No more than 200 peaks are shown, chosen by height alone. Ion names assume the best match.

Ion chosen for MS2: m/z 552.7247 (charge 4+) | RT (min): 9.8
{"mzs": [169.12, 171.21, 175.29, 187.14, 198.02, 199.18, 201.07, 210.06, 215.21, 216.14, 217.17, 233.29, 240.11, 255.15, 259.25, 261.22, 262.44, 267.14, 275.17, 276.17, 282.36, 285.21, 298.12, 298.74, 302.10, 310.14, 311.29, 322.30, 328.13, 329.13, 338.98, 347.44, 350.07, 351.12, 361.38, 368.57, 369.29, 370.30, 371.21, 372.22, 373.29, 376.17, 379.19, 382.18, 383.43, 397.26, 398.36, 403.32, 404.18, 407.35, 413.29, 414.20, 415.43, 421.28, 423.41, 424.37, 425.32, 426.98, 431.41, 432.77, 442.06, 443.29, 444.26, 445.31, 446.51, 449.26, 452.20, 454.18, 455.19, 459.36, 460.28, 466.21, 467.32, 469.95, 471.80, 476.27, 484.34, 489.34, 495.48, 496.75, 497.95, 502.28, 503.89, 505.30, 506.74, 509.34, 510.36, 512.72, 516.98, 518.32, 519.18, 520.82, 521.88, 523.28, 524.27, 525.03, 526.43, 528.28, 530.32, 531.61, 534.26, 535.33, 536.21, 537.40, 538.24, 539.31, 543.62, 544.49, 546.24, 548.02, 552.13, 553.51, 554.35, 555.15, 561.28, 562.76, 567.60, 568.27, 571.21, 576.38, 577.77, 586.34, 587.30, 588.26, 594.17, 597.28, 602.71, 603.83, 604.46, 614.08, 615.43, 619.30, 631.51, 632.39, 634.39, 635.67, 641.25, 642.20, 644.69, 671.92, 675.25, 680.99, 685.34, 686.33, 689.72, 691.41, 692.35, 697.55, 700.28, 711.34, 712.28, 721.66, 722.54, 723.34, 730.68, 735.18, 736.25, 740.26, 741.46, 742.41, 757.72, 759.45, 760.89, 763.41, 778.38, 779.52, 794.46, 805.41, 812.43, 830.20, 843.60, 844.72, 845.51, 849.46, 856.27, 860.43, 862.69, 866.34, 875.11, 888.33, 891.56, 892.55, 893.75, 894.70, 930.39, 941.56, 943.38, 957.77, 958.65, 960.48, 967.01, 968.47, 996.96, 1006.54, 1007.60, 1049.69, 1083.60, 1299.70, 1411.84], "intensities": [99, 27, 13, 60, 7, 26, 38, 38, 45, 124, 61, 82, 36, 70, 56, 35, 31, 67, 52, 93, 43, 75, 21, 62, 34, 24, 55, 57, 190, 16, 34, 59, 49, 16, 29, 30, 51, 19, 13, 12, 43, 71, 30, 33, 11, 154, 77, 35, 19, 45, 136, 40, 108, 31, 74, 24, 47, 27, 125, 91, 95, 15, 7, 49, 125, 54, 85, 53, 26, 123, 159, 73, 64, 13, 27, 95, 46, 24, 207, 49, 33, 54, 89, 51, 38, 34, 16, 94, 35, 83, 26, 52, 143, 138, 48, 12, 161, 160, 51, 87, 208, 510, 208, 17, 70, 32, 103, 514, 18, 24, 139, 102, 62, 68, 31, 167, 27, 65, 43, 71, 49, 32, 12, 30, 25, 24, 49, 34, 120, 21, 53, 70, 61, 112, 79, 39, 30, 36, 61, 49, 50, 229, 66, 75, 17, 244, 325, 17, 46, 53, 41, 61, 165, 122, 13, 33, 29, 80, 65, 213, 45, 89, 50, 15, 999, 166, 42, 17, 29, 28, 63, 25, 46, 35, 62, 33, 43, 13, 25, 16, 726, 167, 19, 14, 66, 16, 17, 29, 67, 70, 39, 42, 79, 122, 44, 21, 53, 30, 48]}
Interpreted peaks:
b_4: 397.26
b_8(2+): 413.29
y_9(2+): 431.41
y_10(2+): 495.48
y_5: 523.28
y_5 iso1: 524.27
b_5-H2O: 526.43
b_5: 544.49
b_17(3+): 562.76
y_21(3+): 691.41
y_14(2+): 692.35
Matches:
1) HGSDFGHSSSYGQHGSGSGWSS | 98%
Chemical formula: C92H122N30O35; Monoisotopic mass: 2206.8689 Da; Precursor error: +0.4 ppm; Explained intensity: 15%; Backbone bonds with an ion: 7 of 21; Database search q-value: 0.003; From protein: Hornerin (HRNR, Q86YZ3); Protein positions: 665-686; Protein's organism: Homo sapiens; Precursor neutral mass: 2206.870 Da; Peptide ends: one end was not made by the enzyme; Order taken from the database: G2-D4, G6-S8, S9-G12, H14-G17, S18-S22

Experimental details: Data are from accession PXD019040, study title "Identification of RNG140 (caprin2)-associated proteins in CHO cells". The sample material stems from Rattus norvegicus. Conditions of this sample: strain: CHO; material: cells; genotype: stable expression of RNG140-GFP; treatment: anti-GFP immunoprecipitation; extract: immunoprecipitate, in-gel trypsin digest. Protease: trypsin. Recorded on LTQ Orbitrap Elite. Fragment tolerance: 0.5 m/z.